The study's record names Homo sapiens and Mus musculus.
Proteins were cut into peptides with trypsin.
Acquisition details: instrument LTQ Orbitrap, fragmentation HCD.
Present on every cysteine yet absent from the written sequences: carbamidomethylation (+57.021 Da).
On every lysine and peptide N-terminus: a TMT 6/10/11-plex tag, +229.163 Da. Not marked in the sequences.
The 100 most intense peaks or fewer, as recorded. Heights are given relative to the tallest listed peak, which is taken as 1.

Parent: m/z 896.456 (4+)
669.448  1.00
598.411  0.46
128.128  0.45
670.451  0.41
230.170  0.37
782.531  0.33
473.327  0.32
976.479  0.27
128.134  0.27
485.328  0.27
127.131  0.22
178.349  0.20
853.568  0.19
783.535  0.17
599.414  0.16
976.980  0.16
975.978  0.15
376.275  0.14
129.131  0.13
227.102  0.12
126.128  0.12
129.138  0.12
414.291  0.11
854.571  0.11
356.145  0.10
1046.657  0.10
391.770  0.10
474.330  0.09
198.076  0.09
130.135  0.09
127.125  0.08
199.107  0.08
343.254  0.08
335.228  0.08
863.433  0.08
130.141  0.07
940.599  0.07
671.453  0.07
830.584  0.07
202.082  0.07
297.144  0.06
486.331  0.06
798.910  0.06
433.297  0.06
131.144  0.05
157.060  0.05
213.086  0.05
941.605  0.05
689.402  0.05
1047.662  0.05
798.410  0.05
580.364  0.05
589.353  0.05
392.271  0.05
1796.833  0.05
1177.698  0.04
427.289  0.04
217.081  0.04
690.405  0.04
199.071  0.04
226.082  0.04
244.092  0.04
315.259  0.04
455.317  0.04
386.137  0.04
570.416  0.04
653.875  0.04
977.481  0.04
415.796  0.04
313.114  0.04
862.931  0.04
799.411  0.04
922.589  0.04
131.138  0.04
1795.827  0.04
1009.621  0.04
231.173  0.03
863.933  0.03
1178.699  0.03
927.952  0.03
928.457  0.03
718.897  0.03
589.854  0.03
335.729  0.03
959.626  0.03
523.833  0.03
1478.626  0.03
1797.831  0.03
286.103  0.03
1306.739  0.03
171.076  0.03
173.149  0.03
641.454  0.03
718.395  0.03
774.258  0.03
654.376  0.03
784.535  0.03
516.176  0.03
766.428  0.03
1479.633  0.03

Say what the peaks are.
tag reporter at 126.128 | tag reporter at 127.125 | tag reporter at 127.131 | tag reporter at 128.128 | tag reporter at 128.134 | tag reporter at 129.131 | tag reporter at 129.138 | tag reporter at 130.135 | tag reporter at 130.141 | tag reporter at 131.138 | tag reporter at 131.144 | internal SE-H2O at 199.071 | internal TP at 199.107 | internal NS at 202.082 | internal SE at 217.081 | internal EN-H2O at 226.082 | internal PE at 227.102 | cleaved tag at 230.170 | cleaved tag iso1 at 231.173 | internal EN at 244.092 | a(1) at 315.259 | b(1) at 343.254 | internal PEE at 356.145 | y(1) at 376.275 | b(2) at 414.291 | y(3)²⁺ at 415.796 | y(2)-H2O at 455.317 | y(2) at 473.327 | y(2) iso1 at 474.330 | b(3) at 485.328 | b(3) iso1 at 486.331 | internal PEEC at 516.176 | y(5)²⁺ at 523.833 | a(4) at 570.416 | y(6)²⁺ at 589.353 | y(6)²⁺ iso1 at 589.854 | b(4) at 598.411 | b(4) iso1 at 599.414 | a(5) at 641.454 | y(7)²⁺ at 653.875 | y(7)²⁺ iso1 at 654.376 | b(5) at 669.448 | b(5) iso1 at 670.451 | b(5) iso2 at 671.453 | y(8)²⁺ at 718.395 | y(8)²⁺ iso1 at 718.897 | internal PEECEE at 774.258 | b(6) at 782.531 | b(6) iso1 at 783.535 | b(6) iso2 at 784.535 | y(9)²⁺ at 798.410 | y(9)²⁺ iso1 at 798.910 | y(9)²⁺ iso2 at 799.411 | y(3) at 830.584 | b(7) at 853.568 | b(7) iso1 at 854.571 | y(10)²⁺ at 862.931 | y(10)²⁺ iso1 at 863.433 | y(10)²⁺ iso2 at 863.933 | b(8)-H2O at 922.589 | b(8) at 940.599 | b(8) iso1 at 941.605 | y(4) at 959.626 | y(12)²⁺ at 975.978 | y(12)²⁺ iso1 at 976.479 | y(12)²⁺ iso2 at 976.980 | y(12)²⁺ iso3 at 977.481 | b(9)-H2O at 1009.621 | y(5) at 1046.657 | y(5) iso1 at 1047.662 | y(6) at 1177.698 | y(6) iso1 at 1178.699 | y(7) at 1306.739

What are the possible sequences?
LAALALASSENSSSTPEECEEMSEKPK
Probability correct: 0.99
Alternative assignments: none

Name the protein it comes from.
Nucleolar protein 56 (NOP56, O00567, Homo sapiens), residues 454 to 480.

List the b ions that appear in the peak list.
b1, b2, b3, b4, b5, b6, b7 and b8.

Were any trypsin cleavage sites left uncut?
No missed sites.

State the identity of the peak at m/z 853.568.
It is b(7) at m/z 853.568: the first 7 residues (LAALALA), charge 1+.